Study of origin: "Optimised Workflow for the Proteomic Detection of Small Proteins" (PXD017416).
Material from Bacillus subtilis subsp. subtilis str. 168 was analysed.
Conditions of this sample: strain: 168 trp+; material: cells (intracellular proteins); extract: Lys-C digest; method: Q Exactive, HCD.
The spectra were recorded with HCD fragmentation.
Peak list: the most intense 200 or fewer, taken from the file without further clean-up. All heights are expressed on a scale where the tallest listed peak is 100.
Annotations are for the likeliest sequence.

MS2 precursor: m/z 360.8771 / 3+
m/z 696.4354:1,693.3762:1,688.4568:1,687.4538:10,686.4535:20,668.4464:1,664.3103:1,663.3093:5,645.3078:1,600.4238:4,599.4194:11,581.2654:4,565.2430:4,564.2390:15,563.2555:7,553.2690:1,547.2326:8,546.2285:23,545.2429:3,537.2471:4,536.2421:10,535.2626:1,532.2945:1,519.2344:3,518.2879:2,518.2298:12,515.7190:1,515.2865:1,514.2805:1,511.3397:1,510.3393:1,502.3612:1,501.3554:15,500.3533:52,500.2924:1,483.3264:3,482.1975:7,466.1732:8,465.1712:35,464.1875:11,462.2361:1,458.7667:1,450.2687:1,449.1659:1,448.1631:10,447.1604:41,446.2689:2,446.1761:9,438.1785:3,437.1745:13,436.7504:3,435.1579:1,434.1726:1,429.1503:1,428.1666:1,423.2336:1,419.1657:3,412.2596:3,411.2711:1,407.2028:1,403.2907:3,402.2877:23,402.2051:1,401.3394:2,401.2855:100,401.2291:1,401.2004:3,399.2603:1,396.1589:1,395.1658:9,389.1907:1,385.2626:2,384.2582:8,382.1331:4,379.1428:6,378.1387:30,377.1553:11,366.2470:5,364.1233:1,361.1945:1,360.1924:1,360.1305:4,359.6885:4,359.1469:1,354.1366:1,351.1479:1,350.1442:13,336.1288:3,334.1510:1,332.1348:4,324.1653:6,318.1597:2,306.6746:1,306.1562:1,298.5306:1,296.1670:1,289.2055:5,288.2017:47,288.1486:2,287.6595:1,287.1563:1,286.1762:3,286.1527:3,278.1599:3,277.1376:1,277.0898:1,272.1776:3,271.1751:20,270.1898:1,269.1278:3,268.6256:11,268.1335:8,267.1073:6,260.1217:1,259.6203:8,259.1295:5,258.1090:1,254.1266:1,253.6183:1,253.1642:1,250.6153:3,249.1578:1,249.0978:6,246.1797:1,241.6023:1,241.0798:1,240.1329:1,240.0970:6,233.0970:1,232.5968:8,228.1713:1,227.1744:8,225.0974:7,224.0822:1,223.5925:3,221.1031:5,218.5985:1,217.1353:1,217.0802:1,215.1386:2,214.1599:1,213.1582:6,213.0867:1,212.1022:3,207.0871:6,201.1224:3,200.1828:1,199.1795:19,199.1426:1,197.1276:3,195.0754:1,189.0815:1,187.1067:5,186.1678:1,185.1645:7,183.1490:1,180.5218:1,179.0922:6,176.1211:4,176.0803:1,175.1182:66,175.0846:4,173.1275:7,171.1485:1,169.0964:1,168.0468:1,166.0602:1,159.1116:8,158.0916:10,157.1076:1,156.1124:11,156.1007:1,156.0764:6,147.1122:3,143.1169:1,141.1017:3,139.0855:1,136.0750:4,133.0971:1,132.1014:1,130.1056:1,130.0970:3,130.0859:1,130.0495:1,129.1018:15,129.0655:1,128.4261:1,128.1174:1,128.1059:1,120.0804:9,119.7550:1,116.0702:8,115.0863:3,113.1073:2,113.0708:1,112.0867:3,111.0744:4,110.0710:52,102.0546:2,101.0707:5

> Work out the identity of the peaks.
175.1182	y1 +R
288.2017	y2 +I
401.2855	y3 +L
500.3533	y4 +V
599.4194	y5 +V
686.4535	y6 +S
412.2596	y7(2+) +H
258.1090	b2 +QE
395.1658	b3 +H
482.1975	b4 +S
241.6023	b4(2+)
581.2654	b5 +V
157.1076	y1-H2O
158.0916	y1-NH3
270.1898	y2-H2O
271.1751	y2-NH3
384.2582	y3-NH3
483.3264	y4-NH3
668.4464	y6-H2O
240.0970	b2-H2O
241.0798	b2-NH3
377.1553	b3-H2O
378.1387	b3-NH3
189.0815	b3-H2O(2+)
464.1875	b4-H2O
465.1712	b4-NH3
232.5968	b4-H2O(2+)
563.2555	b5-H2O
564.2390	b5-NH3
663.3093	b6-NH3
101.0707	a1
553.2690	a5
159.1116	int SV-CO
169.0964	int SV-H2O
171.1485	int VV-CO
185.1645	int VL-CO
187.1067	int SV
199.1426	int VV
199.1795	int LI-CO
207.0871	int HS-H2O
213.1582	int VL
225.0974	int HS
227.1744	int LI
249.0978	int EH-H2O
267.1073	int EH
286.1762	int SVV
306.1562	int HSV-H2O
324.1653	int HSV
336.1288	int EHS-H2O
354.1366	int EHS
399.2603	int SVVL
423.2336	int HSVV
102.0546	Imm-E
110.0710	Imm-H
112.0867	Imm-R-NH3
111.0744	Imm-H isotope
176.1211	y1 isotope
186.1678	int VL-CO isotope
200.1828	int LI-CO isotope
214.1599	int VL isotope
233.0970	b4-H2O(2+) isotope
272.1776	y2-NH3 isotope
289.2055	y2 isotope
379.1428	b3-NH3 isotope
385.2626	y3-NH3 isotope
402.2877	y3 isotope
403.2907	y3 2nd isotope
466.1732	b4-NH3 isotope
501.3554	y4 isotope
502.3612	y4 2nd isotope
565.2430	b5-NH3 isotope
600.4238	y5 isotope
664.3103	b6-NH3 isotope
687.4538	y6 isotope
688.4568	y6 2nd isotope

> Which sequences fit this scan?
QEHSVVLIR (confidence 99%)

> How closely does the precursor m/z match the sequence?
Taking 360.8769 as the calculated m/z, the error equals +0.7 ppm.

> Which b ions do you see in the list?
b2, b3, b4 and b5.

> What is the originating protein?
Small ribosomal subunit protein uS12 (rpsL, P21472), residues 88 to 96.